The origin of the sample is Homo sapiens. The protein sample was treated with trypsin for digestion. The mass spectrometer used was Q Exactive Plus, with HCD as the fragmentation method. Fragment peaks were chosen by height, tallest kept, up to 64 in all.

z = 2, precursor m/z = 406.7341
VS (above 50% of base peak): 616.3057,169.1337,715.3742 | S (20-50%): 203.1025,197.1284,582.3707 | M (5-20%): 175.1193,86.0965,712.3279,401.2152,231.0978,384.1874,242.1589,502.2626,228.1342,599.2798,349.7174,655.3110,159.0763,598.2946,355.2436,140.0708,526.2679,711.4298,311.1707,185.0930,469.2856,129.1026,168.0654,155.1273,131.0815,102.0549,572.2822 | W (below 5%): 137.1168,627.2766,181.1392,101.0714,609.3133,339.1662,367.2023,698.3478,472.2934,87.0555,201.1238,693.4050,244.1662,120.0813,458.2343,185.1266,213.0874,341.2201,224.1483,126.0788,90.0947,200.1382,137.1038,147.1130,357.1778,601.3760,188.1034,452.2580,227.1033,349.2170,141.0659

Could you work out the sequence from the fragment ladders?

For precursor m/z 406.7341 and charge 2+: neutral mass 811.454 Da.

Start at 19.018 (water plus a proton) and follow the y series from the C-terminus:
y1 155.1273: +136.1095 = K(+8.01)
y2 242.1589: +87.0316 = S
y3 355.2436: +113.0847 = L/I
y4 469.2856: +114.0420 = N
y5 582.3707: +113.0851 = L/I
MH+ - last y ion: 230.09 = a gap that may be E + T, or M + V (this step gives no order)

Result: <gap 230.09>LNLSK(+8.01), incomplete where a mass is shown. Each L may be isoleucine.

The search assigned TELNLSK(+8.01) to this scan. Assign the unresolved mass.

- TE: calculated 230.090, observed 230.09
The whole peptide comes to 811.453 Da, against 811.454 measured.

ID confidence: almost certain
Peak annotations:
86.10 imm(L/I)
87.06 imm(N)
102.05 imm(E)
137.12 y1-H2O
155.13 y1
203.10 a2
213.09 b2-H2O
224.15 y2-H2O
231.10 b2
242.16 y2
355.24 y3
452.26 y4-NH3
469.29 y4
582.37 y5
693.41 y6-H2O